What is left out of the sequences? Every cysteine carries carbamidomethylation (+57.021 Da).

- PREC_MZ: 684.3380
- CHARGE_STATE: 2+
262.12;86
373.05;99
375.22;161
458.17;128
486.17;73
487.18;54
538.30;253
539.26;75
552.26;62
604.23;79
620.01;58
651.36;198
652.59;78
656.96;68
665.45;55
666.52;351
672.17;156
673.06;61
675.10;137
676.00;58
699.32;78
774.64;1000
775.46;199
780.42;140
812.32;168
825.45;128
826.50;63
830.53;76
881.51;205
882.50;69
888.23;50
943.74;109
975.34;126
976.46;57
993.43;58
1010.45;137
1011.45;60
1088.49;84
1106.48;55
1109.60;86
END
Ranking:
* EEVETELYISR, probability 99%
PTMs: none | Calculated mass: 1366.6616 Da | Precursor error: -0.1 ppm | Bond coverage: 9 of 10 | Neutral mass: 1366.661 Da | Order not shown by the fragments: S10-R11
Peak identities:
262.12	y2
375.22	y3
538.30	y4
651.36	y5
780.42	y6
881.51	y7
1010.45	y8
1109.60	y9
620.01	y10(2+)
487.18	b4
830.53	b7
1106.48	b9
699.32	b6-H2O
812.32	b7-H2O
975.34	b8-H2O
1088.49	b9-H2O
675.10	precursor-H2O(2+)
539.26	y4 iso1
882.50	y7 iso1
976.46	b8-H2O iso1
1011.45	y8 iso1

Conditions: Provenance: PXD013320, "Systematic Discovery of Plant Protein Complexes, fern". Organism(s): Ceratopteris richardii. Recorded for this sample: run type: fraction series; material: frond extract; extract: native extract, size exclusion chromatography. The protease used was trypsin. The instrument in this experiment was Orbitrap Fusion. Low-resolution MS/MS; allow 0.5 m/z on fragment masses.